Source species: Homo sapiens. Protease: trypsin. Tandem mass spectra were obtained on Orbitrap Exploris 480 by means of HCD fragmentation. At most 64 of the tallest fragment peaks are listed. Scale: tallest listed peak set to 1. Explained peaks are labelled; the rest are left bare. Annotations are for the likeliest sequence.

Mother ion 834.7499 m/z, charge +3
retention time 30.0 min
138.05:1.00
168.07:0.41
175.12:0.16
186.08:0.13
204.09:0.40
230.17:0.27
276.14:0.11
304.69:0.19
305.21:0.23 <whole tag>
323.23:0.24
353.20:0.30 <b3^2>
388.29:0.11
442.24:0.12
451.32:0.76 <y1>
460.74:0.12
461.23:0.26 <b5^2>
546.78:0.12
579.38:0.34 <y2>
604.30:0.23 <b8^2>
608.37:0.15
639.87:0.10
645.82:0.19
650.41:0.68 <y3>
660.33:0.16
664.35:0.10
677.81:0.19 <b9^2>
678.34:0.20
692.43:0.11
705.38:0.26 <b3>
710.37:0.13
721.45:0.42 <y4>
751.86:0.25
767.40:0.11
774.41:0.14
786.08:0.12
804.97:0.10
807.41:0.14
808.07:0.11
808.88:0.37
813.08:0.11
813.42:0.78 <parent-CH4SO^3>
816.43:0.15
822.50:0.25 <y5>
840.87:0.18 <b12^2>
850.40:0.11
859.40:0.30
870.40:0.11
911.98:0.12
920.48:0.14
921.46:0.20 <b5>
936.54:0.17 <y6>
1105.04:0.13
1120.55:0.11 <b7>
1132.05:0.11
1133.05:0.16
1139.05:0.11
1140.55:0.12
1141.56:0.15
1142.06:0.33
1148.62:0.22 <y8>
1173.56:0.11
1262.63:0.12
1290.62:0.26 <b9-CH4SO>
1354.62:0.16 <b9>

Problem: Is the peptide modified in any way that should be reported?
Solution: Yes. Modification entry: a TMTpro tag on the N-terminus, deamidation on N3, oxidation on M9 and a TMTpro tag on K17.

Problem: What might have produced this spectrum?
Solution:
  (tmtpro)-ERN(deam)TDQASM(ox)PDNTAAQK(tmtpro) | 0.98

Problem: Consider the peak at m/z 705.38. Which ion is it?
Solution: The ion b3 gives the peak at m/z 705.38; it corresponds to the first 3 residues (ERN), charge 1+.

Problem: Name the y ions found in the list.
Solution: y1, y2, y3, y4, y5, y6 and y8.

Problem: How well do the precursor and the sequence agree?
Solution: That is an error of -1.4 ppm, since the calculated m/z is 834.7511.

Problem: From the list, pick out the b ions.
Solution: b3, b5, b7, b8, b9 and b12.